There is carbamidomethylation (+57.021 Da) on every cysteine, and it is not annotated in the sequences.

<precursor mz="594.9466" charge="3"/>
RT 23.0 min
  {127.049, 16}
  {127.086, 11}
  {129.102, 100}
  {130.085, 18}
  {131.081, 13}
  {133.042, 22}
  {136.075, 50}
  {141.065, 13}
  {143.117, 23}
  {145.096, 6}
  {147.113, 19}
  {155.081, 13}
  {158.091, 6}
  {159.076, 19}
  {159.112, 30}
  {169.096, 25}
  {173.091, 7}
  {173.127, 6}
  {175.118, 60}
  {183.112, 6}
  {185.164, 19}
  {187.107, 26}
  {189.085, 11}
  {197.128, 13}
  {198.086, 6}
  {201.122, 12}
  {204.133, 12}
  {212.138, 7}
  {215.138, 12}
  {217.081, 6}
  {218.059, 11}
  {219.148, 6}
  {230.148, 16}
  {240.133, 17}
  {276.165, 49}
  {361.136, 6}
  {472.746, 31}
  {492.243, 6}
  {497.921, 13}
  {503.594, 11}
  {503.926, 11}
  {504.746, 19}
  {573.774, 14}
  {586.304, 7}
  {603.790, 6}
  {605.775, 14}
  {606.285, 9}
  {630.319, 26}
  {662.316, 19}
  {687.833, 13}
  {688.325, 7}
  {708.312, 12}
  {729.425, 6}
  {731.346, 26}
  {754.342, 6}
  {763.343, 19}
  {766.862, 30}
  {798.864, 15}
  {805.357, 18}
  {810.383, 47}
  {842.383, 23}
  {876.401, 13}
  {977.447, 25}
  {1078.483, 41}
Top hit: VSASDISDAM(ox)STEAARR
Estimated probability: 90%
Mods: oxidation on M10
Chemical formula: C69H119N23O30S
Calculated monoisotopic mass: 1781.8214 Da
Mass error: -1.9 ppm
Intensity explained: 40%
Cleavages seen: 7 of 16
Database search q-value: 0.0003
Source protein: Magnesium-protoporphyrin IX methyltransferase C-terminal domain-containing protein (PTTT1_LOCUS48475, A0A8J9X7X2)
Position in protein: 118-134
Organism: Phaeodactylum tricornutum
Precursor neutral mass: 1781.818 Da
Fragment ions: 175.118 = y(1), 504.746 = y(9)++, 605.775 = y(11)++, 662.316 = y(12)++, 763.343 = y(14)++, 798.864 = y(15)++, 842.383 = y(16)++, 187.107 = b(2), 158.091 = y(1)-NH3, 472.746 = y(9)-CH4SO++, 573.774 = y(11)-CH4SO++, 630.319 = y(12)-CH4SO++, 731.346 = y(14)-CH4SO++, 754.342 = y(14)-H2O++, 766.862 = y(15)-CH4SO++, 810.383 = y(16)-CH4SO++, 169.096 = b(2)-H2O, 240.133 = b(3)-H2O, 159.112 = a(2), 230.148 = a(3), 361.136 = int SASD

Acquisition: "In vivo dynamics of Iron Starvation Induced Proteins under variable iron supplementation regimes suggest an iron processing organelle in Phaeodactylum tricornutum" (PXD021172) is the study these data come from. Source organism: Phaeodactylum tricornutum. Recorded for this sample: material: cells. The proteins underwent trypsin digestion. Acquisition was done on Q Exactive Plus.